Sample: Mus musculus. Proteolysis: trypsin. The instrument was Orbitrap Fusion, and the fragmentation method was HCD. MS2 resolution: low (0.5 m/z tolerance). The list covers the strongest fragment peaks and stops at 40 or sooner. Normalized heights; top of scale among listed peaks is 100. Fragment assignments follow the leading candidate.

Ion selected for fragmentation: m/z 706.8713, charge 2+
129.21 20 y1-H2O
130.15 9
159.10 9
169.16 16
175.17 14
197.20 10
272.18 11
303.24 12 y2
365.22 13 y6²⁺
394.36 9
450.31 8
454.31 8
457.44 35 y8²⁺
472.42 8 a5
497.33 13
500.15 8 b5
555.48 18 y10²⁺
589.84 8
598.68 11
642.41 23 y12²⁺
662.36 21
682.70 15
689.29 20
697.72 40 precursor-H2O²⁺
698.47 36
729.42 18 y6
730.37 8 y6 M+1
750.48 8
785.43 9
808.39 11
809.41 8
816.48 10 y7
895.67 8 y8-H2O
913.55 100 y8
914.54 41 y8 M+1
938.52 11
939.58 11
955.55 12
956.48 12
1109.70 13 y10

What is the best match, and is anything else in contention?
{"ESSPVPSPTLDRK": 0.99}